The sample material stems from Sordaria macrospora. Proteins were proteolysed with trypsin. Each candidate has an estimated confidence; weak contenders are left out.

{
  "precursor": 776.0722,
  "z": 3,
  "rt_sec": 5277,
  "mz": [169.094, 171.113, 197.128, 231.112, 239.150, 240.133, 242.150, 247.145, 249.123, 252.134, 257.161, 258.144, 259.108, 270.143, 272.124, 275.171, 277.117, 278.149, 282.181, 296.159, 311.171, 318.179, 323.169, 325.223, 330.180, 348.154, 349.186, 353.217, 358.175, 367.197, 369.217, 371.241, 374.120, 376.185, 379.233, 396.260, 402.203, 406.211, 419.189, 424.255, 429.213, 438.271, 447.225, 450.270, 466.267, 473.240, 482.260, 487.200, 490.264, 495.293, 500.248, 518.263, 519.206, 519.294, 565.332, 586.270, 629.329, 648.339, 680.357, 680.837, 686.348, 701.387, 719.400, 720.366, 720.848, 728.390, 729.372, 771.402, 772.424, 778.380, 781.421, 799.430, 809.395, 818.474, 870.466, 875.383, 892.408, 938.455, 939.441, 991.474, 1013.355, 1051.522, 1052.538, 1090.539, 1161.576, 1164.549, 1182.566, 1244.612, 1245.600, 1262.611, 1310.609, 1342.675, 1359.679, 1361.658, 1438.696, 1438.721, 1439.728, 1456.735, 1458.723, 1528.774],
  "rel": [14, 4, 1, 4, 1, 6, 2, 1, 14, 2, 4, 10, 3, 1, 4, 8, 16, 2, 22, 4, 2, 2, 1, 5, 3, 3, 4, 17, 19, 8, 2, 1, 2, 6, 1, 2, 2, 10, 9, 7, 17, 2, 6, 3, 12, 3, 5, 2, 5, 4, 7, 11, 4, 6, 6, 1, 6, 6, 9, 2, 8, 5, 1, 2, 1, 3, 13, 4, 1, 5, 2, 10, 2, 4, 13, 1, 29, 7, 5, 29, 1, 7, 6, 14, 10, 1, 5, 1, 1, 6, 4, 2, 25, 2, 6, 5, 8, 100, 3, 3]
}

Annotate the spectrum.
ion	m/z
y2	275.171
y3	406.211
y4	519.294
y5	648.339
y7	892.408
y8	991.474
y9	1090.539
y10	1161.576
y11	1262.611
y12	1359.679
y13	1456.735
b2	277.117
b3	376.185
b4	447.225
b5	518.263
b7	686.348
b8	799.430
b9	870.466
y2-H2O	257.161
y2-NH3	258.144
y7-NH3	875.383
y11-H2O	1244.612
y11-NH3	1245.600
y12-NH3	1342.675
y13-H2O	1438.721
y13-NH3	1439.728
y13-NH3++	720.366
b2-H2O	259.108
b3-H2O	358.175
b4-H2O	429.213
b5-H2O	500.248
b8-H2O	781.421
a2	249.123
a5	490.264
int(VA)	171.113
int(AAP)	240.133
int(VAA)	242.150
int(FV)	247.145
int(PTA-H2O)	252.134
int(PTA)	270.143
int(PPT-H2O)	278.149
int(PAL)	282.181
int(PPT)	296.159
int(AAPA)	311.171
int(FVA)	318.179
int(APAL)	353.217
int(APPT)	367.197
int(DEE)	374.120
int(LAPP)	379.233
int(PALAP)	450.270
int(PPTAV)	466.267
int(DEEL)	487.200
int(PPTAVV)	565.332

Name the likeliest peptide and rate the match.
EFVAAPALAPPTAVVDEELMQK, 99%